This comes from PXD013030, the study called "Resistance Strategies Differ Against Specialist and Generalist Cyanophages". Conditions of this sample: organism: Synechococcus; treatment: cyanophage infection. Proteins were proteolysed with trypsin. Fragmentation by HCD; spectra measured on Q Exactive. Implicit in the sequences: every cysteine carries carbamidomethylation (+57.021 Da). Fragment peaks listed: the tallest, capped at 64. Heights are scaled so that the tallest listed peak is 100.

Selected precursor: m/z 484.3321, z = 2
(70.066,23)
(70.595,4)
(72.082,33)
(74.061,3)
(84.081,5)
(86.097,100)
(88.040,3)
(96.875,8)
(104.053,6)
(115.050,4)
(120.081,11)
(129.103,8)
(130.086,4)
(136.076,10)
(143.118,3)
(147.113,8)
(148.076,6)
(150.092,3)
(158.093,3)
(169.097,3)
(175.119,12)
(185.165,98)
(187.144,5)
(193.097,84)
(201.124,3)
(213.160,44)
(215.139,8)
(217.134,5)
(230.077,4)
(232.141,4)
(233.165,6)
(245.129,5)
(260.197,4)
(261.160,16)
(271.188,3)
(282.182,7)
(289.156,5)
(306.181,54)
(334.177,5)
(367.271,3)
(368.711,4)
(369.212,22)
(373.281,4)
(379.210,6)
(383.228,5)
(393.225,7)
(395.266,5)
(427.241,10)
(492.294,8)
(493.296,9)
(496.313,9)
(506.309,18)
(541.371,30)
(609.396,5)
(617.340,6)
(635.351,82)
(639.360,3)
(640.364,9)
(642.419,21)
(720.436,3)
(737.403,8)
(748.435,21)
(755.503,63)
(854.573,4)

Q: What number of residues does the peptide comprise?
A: It contains 9 residues.

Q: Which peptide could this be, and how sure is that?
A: LVITPALIK
ID confidence: 0.99

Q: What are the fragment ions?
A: P immonium at 70.07, V immonium at 72.08, T immonium at 74.06, K-NH3 immonium at 84.08, L/I immonium at 86.10, y1-H2O at 129.10, y1-NH3 at 130.09, y1 at 147.11, int. PA at 169.10, a2 at 185.17, int. IT-CO at 187.14, b2 at 213.16, int. IT at 215.14, y2 at 260.20, y5++ at 271.19, int. PAL at 282.18, y3 at 373.28, int. ITPA at 383.23, int. PALI at 395.27, y5 at 541.37, y6 at 642.42, y7 at 755.50, y8 at 854.57

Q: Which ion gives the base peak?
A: For m/z 86.097, the assignment is L/I immonium: the immonium ion of leucine or isoleucine.

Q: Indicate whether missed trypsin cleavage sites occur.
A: Missed cleavages: none.

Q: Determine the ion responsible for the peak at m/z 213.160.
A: Identity of m/z 213.160: b2 - the first 2 residues (LV), charge 1+.